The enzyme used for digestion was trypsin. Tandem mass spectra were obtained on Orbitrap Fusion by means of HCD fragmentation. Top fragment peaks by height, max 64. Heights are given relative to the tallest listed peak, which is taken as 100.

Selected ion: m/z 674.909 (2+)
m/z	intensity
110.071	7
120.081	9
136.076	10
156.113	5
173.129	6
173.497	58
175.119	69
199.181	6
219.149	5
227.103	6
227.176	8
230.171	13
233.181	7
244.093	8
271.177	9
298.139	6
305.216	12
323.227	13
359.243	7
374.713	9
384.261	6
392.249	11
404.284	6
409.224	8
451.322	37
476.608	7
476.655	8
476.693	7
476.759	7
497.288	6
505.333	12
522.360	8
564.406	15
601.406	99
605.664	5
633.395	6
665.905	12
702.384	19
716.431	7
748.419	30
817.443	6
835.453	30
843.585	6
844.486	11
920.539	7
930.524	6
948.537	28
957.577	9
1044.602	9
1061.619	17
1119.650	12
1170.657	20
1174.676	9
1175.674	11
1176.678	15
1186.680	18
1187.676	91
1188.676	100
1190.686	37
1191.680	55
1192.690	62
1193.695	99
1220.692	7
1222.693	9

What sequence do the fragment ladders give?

Precursor m/z 674.909, charge 2+, neutral mass 1347.803 Da.

From the C-terminus, the y series, with water plus one proton (19.018) as its origin:
y1 175.119: +156.101 = R
y 601.406: +426.287 = a gap of unknown composition
y 716.431: +115.025 = D
y 844.486: +128.055 = Q
y 957.577: +113.091 = L/I
Difference between MH+ and the last y ion: 391.23 = S with the terminal +304.21

b series, N-terminal residue first, counted from a proton (1.007):
b1 392.249: +391.242 = S with the terminal +304.21
b2 505.333: +113.084 = L/I
b3 633.395: +128.062 = Q
b4 748.419: +115.024 = D
b5 835.453: +87.034 = S
b6 948.537: +113.084 = L/I
b7 1061.619: +113.082 = L/I
What is left from the last b ion to MH+ less water: 269.18 = a gap that may be L/I + R (this step gives no order)

The complement of y 175.119 lies 113.08 from b 1061.619: L/I

The matching sequence is [TMTpro]-SIQDSLLIR, which has a calculated mass of 1347.805 Da. The mass differences alone cannot distinguish L from I.

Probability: 99%
Peak annotations: [(601.406, "y5"), (175.119, "y1"), (835.453, "b5"), (748.419, "b4"), (948.537, "b6"), (1061.619, "b7"), (305.216, "tag ion"), (665.905, "precursor-H2O^2"), (505.333, "b2"), (844.486, "y7"), (392.249, "b1"), (1044.602, "b7-NH3"), (271.177, "y2-NH3"), (957.577, "y8"), (716.431, "y6"), (920.539, "a6"), (633.395, "b3"), (817.443, "b5-H2O"), (930.524, "b6-H2O"), (384.261, "y3-NH3")]